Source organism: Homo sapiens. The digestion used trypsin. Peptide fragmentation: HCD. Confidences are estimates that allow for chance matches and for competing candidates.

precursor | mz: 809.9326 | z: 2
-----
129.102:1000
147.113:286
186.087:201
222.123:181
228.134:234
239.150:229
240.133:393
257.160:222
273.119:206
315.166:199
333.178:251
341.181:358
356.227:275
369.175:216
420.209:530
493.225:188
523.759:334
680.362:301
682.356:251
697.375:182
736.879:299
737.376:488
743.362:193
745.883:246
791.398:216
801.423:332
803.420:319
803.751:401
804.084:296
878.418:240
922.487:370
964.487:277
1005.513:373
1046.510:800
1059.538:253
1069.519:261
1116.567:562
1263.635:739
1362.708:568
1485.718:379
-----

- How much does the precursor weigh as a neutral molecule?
  1617.851 Da, the result of (m/z minus 1.00728) times 2.

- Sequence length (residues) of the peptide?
  14 residues.

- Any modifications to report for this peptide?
  No reportable modification.

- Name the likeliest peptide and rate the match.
  * KQVFGHLEFLSGEK, 0.99

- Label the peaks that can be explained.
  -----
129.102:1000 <y1-H2O>
147.113:286 <y1>
186.087:201 <unknown>
222.123:181 <unknown>
228.134:234 <int QV>
239.150:229 <b2-H2O>
240.133:393 <b2-NH3>
257.160:222 <b2>
273.119:206 <unknown>
315.166:199 <y3-H2O>
333.178:251 <y3>
341.181:358 <unknown>
356.227:275 <b3>
369.175:216 <unknown>
420.209:530 <y4>
493.225:188 <unknown>
523.759:334 <unknown>
680.362:301 <y6>
682.356:251 <unknown>
697.375:182 <b6>
736.879:299 <b13²⁺>
737.376:488 <y13-NH3²⁺>
743.362:193 <unknown>
745.883:246 <y13²⁺>
791.398:216 <y7-H2O>
801.423:332 <p-NH3²⁺>
803.420:319 <unknown>
803.751:401 <unknown>
804.084:296 <unknown>
878.418:240 <unknown>
922.487:370 <y8>
964.487:277 <unknown>
1005.513:373 <unknown>
1046.510:800 <unknown>
1059.538:253 <y9>
1069.519:261 <unknown>
1116.567:562 <y10>
1263.635:739 <y11>
1362.708:568 <y12>
1485.718:379 <unknown>
-----

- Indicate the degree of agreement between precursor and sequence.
  The m/z calculates to 809.9330, so the error is -0.5 ppm.

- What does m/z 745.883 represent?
  m/z 745.883 corresponds to y13²⁺, i.e. the last 13 residues (QVFGHLEFLSGEK), charge 2+.